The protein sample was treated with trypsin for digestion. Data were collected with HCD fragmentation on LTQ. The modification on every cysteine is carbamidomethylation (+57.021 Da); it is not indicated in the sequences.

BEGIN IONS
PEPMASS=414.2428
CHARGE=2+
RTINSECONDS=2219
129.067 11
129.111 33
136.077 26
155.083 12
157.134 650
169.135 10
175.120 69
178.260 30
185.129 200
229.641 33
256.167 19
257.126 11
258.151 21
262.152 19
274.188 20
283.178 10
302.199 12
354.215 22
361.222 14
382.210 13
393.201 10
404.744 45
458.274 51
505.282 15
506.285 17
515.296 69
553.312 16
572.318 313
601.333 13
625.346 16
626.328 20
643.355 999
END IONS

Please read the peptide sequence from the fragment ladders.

Precursor m/z 414.2428 at 2+ works out to 826.471 Da neutral mass.

y ladder from the C-terminus, baseline water + proton = 19.018:
y1 175.120: +156.102 = R
y2 262.152: +87.032 = S
y3 361.222: +99.070 = V
y4 458.274: +97.052 = P
y5 515.296: +57.022 = G
y6 572.318: +57.022 = G
y7 643.355: +71.037 = A
From the last y ion to the intact peptide (MH+): 184.12 = a mass that would fit A + L/I

From the N-terminus, the b series, with one proton (1.007) as its origin:
b2 185.129: +184.122 = a mass that would fit A + L/I
b3 256.167: +71.038 = A

That gives [184.122 Da]AGGPVSR; these steps do not settle the rest.

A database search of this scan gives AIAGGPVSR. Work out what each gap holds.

184.122 Da is AI, whose residues add up to 184.121.
Peptide mass: 826.466 Da (calculated).

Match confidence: 99%
Assigned peaks:
int AG 129.067
int GP 155.083
a(2) 157.134
y(1) 175.120
b(2) 185.129
y(4)²⁺ 229.641
b(3) 256.167
y(5)²⁺ 258.151
y(2) 262.152
y(3) 361.222
y(4) 458.274
y(5) 515.296
y(6) 572.318
y(7)-H2O 625.346
y(7)-NH3 626.328
y(7) 643.355